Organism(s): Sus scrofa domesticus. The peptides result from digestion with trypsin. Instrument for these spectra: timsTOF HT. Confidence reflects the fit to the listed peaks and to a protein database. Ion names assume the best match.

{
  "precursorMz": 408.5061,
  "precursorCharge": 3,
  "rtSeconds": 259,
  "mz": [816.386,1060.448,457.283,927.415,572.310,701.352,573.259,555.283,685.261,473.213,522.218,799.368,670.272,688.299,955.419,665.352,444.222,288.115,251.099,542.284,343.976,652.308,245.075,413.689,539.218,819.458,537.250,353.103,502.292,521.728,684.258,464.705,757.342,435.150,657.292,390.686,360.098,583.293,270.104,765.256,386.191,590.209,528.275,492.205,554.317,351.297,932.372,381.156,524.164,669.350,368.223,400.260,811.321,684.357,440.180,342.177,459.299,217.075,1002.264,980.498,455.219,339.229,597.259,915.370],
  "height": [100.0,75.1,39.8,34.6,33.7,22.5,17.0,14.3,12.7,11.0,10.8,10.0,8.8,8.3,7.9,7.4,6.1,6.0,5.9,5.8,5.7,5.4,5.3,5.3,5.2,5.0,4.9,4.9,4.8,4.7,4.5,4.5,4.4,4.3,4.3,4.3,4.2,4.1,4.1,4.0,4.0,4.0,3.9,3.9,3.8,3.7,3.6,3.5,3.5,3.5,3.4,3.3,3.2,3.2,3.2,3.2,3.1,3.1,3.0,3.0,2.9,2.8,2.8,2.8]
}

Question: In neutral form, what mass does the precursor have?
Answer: 1222.496 Da, which is the difference m/z − 1.00728 multiplied by 3.

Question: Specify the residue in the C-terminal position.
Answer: K (lysine).

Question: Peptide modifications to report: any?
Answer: No, nothing to report.

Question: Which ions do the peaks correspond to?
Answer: internal DE (245.075); a2 (251.099); y6-H2O^2 (342.177); internal DED (360.098); y3 (400.260); y4 (457.283); y8-NH3^2 (464.705); y8^2 (473.213); y9-H2O^2 (521.728); y9-NH3^2 (522.218); y5-NH3 (555.283); y5 (572.310); y6 (701.352); y7 (816.386); y8-H2O (927.415); y9 (1060.448)

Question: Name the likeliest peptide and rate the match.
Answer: YDEDEDGRPK, 99%

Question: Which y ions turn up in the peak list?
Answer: y3, y4, y5, y6, y7, y8 and y9.

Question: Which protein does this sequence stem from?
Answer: Fibrinogen beta chain (FGB, P14477), residues 4 to 13 (shared; other genes: 7).

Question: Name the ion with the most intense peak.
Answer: The peak at m/z 816.386 belongs to y7, i.e. the last 7 residues (DEDGRPK), charge 1+.